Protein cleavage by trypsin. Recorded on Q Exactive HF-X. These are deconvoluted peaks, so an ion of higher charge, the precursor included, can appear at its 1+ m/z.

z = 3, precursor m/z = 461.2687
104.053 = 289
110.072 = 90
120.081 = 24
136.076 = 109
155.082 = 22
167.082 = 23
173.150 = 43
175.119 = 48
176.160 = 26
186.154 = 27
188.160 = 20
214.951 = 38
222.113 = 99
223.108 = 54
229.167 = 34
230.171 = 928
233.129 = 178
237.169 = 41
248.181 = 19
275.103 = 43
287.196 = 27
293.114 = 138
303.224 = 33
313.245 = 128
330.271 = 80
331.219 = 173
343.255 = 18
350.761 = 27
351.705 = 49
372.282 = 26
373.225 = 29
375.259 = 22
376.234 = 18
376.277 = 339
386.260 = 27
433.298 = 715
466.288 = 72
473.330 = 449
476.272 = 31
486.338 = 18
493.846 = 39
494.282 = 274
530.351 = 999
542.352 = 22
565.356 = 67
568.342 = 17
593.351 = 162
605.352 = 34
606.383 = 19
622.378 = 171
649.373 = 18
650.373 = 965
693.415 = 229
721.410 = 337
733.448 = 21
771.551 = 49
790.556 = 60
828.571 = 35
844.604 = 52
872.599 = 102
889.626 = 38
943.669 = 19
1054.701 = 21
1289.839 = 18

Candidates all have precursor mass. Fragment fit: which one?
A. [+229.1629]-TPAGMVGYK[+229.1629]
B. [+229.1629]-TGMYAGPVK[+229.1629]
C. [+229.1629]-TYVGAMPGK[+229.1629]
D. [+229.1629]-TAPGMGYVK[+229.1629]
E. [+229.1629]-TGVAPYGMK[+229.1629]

C - [+229.1629]-TYVGAMPGK[+229.1629].

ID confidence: 99%
Peak labels: [(104.053, "Imm-M"), (136.076, "Imm-Y"), (155.082, "int(PG)"), (230.171, "whole tag"), (303.224, "a1"), (331.219, "b1"), (376.277, "y1"), (433.298, "y2"), (466.288, "a2"), (476.272, "b2-H2O"), (494.282, "b2"), (530.351, "y3"), (565.356, "a3"), (593.351, "b3"), (622.378, "a4"), (650.373, "b4"), (693.415, "a5"), (721.410, "b5")]